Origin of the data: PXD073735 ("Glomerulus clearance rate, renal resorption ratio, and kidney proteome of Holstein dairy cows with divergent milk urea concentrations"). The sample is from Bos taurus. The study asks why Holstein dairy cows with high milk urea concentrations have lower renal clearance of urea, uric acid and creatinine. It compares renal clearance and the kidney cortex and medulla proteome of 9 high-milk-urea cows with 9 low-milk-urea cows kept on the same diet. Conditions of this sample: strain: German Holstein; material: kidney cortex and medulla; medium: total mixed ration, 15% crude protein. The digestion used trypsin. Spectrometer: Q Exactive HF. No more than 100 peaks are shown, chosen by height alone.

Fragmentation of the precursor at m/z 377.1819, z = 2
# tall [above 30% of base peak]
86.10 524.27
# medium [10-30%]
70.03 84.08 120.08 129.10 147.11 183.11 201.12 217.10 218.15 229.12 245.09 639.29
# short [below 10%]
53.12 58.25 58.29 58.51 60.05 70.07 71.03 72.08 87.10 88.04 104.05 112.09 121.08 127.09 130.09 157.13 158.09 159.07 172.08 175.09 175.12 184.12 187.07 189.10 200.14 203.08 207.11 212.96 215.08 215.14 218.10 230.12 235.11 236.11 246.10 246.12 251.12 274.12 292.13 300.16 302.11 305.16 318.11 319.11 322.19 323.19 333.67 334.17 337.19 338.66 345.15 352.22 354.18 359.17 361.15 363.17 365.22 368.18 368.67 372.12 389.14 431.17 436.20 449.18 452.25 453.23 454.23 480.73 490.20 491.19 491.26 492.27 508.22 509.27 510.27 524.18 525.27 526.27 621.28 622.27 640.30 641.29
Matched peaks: Imm-S 60.05; a1 70.03; Imm-K-NH3 84.08; Imm-F 120.08; Imm-F iso1 121.08; y1-H2O 129.10; y1-NH3 130.09; y1 147.11; y2-H2O 200.14; y2-NH3 201.12; a2 217.10; a2 iso1 218.10; y2 218.15; b2 245.09; b2 iso1 246.10; a3 274.12; internal FGS 292.13; b3 302.11; a4 361.15; y3 365.22; p-H2O++ 368.18; p-NH3++ 368.67; b4 389.14; y4 452.25; y5-H2O 491.26; y5-H2O iso1 492.27; y5 509.27
Sequence: D(-h2o)FGSFAK
Conf.: fairly high
Modifications: dehydration on D1
Formula: C36H48N8O10
Mass error: -0.1 ppm
Matched intensity: 37%
Bond coverage: 5 of 6
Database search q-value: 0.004
From protein: Superoxide dismutase [Mn], mitochondrial (SOD2, P41976)
Position in protein: 124-130
Precursor neutral mass: 752.349 Da